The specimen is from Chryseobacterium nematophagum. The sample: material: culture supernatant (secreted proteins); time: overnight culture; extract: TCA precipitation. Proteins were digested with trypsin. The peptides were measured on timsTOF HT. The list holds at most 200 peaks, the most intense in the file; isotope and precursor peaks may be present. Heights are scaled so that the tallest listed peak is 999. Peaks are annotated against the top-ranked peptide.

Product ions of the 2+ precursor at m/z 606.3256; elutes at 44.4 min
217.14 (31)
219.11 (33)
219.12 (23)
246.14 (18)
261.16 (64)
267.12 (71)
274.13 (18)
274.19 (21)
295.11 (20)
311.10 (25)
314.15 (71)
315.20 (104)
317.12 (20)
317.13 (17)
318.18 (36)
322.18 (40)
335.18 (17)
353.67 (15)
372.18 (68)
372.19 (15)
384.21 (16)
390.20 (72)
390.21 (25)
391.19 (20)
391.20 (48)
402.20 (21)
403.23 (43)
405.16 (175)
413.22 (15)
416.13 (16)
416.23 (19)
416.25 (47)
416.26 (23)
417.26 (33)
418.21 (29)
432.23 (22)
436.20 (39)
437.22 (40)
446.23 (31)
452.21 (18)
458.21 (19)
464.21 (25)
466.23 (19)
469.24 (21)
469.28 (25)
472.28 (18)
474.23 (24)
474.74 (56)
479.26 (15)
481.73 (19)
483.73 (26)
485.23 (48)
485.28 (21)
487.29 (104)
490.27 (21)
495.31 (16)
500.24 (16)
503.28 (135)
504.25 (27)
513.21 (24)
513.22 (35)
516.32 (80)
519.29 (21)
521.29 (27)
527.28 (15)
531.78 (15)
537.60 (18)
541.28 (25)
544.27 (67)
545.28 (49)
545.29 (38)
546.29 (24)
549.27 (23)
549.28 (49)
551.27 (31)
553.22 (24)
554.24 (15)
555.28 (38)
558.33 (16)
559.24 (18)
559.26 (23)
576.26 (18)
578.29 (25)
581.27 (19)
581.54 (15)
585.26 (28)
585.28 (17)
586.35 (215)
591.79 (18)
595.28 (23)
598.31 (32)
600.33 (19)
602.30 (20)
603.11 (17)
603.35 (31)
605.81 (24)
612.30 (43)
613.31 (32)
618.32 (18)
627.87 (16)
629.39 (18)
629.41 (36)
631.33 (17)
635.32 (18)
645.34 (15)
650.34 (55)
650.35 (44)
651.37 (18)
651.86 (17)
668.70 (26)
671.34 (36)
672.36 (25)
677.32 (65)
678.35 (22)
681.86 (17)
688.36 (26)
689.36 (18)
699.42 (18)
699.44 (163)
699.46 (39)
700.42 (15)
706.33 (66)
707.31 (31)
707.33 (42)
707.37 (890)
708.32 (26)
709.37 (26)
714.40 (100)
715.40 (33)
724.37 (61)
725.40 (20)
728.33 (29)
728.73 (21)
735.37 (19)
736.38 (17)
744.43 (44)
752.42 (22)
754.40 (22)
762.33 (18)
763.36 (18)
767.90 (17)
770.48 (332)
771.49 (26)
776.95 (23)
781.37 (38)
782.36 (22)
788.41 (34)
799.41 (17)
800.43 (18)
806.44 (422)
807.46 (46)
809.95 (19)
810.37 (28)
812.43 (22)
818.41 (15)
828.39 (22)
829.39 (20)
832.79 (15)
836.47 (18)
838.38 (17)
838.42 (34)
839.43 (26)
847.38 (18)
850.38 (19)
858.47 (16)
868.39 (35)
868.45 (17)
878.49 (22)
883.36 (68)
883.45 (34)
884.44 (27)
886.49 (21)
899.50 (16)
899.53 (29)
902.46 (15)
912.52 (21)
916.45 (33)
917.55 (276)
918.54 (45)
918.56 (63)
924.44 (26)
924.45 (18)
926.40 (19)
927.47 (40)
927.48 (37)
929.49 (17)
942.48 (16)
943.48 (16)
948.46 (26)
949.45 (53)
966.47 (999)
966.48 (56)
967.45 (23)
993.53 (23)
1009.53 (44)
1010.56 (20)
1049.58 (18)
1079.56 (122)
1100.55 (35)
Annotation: y3 = 315.20 | y4 = 416.25 | y5 = 487.29 | y6 = 586.35 | y7 = 699.44 | y8 = 770.48 | y9 = 917.55 | b2 = 295.11 | b4 = 513.22 | y5-H2O = 469.28 | y9-H2O = 899.53 | a2 = 267.12 | y9 13C = 918.56
Proposed peptides:
#1 YMFAIVATPAK 99%
Formula: C58H90N12O14S
Monoisotopic mass: 1210.6420 Da
Mass error: -4.4 ppm
Matched intensity: 16%
Bonds covered: 7 of 10
Order taken from the database: Y1-M2, P9-K11